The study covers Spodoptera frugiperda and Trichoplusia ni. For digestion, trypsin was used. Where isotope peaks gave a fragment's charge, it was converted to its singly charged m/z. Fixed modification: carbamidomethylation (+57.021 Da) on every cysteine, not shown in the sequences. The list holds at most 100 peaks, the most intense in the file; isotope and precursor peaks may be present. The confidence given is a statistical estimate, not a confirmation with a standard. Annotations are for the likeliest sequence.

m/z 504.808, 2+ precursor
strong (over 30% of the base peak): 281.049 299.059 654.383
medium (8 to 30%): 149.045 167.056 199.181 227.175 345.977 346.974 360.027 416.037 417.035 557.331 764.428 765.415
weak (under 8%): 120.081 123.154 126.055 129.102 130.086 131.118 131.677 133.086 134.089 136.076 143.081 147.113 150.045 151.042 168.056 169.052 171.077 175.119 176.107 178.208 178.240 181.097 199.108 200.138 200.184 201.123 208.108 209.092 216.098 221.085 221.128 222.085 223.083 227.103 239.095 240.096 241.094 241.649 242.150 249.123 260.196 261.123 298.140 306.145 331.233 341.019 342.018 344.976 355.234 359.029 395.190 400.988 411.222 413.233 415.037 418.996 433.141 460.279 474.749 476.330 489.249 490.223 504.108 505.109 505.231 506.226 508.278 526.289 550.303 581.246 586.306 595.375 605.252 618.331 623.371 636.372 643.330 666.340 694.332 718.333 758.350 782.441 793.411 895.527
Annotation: 147.113 -> y1+; 260.196 -> y2+; 331.233 -> y3+; 460.279 -> y4+; 557.331 -> y5+; 654.383 -> y6+; 782.441 -> y7+; 895.527 -> y8+; 227.175 -> b2+; 355.234 -> b3+; 129.102 -> y1-H2O+; 130.086 -> y1-NH3+; 636.372 -> y6-H2O+; 764.428 -> y7-H2O+; 765.415 -> y7-NH3+; 199.181 -> a2+; 298.140 -> int. PEA; 395.190 -> int. PPEA; 411.222 -> int. PEAL; 508.278 -> int. PPEAL; 200.184 -> a2+ 13C
Proposed peptide: LLQPPEALK
Assignment confidence: firm
Modifications: none
Elemental formula: C47H81N11O13
Share of listed intensity explained: 34%
Bond coverage: 8 of 8
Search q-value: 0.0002
Protein match: Transportin-3 (LOC113497709, A0A7E5VXY6)
Protein positions: 733-741